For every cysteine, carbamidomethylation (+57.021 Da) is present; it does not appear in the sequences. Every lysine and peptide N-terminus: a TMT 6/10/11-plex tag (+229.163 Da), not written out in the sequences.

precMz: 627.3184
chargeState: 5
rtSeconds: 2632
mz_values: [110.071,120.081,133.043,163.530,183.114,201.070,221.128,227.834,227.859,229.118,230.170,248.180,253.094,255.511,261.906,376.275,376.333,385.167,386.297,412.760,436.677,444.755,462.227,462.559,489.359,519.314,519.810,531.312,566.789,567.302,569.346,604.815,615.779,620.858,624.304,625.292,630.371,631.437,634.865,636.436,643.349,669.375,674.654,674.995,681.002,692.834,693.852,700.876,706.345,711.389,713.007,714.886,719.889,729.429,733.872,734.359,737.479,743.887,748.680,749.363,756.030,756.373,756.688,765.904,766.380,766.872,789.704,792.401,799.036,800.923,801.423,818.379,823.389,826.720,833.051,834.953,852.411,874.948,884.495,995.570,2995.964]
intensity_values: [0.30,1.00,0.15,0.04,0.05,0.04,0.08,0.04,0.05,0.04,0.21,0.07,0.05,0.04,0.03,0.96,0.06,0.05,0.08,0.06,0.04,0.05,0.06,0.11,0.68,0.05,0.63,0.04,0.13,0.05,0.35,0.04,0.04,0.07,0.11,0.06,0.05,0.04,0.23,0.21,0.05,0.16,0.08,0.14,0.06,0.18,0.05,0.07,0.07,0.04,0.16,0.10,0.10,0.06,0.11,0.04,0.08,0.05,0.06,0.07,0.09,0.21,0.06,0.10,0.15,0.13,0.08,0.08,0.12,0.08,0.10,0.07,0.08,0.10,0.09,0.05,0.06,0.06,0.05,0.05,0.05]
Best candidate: LVRPEVDVMCTAFHDNEETFLK, carrying an aluminium ion in place of three protons (+23.958 Da) at an undetermined site
How sure: 90%
Alternative assignments: nothing close
Observed mass: 3131.556 Da
Assigned peaks:
imm H 110.071
imm F 120.081
imm C(cam) 133.043
int EV 229.118
whole tag 230.170
y1 376.275
b5^2+ 412.760
y9^3+ 462.559
y2 489.359
b7^2+ 519.810
b8^2+ 569.346
b9^2+ 634.865
y3 636.436
b10^2+ 714.886
y4 737.479
y10^2+ 766.872
b12-17^2+ 792.401
b12^2+ 800.923
b12^2+ 13C 801.423
b19^3+ 833.051
y6 995.570

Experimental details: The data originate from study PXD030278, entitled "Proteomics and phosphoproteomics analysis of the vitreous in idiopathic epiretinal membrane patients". Organism: Homo sapiens. The sample was digested using trypsin. Instrument: Orbitrap Exploris 480 (fragmentation by HCD).